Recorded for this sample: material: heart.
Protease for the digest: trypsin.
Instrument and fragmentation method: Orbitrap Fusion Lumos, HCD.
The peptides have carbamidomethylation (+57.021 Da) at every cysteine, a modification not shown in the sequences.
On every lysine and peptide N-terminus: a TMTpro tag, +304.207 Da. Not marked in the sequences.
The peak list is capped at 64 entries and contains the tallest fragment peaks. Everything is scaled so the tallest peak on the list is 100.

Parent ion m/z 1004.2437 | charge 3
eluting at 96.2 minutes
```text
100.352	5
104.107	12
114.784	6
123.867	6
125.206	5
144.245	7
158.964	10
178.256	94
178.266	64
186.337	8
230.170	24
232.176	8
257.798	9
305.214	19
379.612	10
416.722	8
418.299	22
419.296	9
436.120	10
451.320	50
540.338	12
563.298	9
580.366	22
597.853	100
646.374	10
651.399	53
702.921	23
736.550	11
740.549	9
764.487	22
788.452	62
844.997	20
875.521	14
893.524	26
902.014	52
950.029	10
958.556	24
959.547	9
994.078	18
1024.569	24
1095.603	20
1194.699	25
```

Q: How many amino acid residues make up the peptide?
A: Number of residues: 19.

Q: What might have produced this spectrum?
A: LNKDDPIGNINLAMEIAEK, very high

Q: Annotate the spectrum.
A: 451.320 y1; 580.366 y2; 651.399 y3; 764.487 y4; 893.524 y5; 1024.569 y6; 1095.603 y7; 418.299 b1; 540.338 b4²⁺; 1194.699 b5; 597.853 b5²⁺; 646.374 b6²⁺; 702.921 b7²⁺; 788.452 b9²⁺; 844.997 b10²⁺; 902.014 b11²⁺; 958.556 b12²⁺; 994.078 b13²⁺; 875.521 y5-H2O; 305.214 tag ion

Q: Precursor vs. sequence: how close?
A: A theoretical m/z of 1004.2403 puts the error at +3.4 ppm.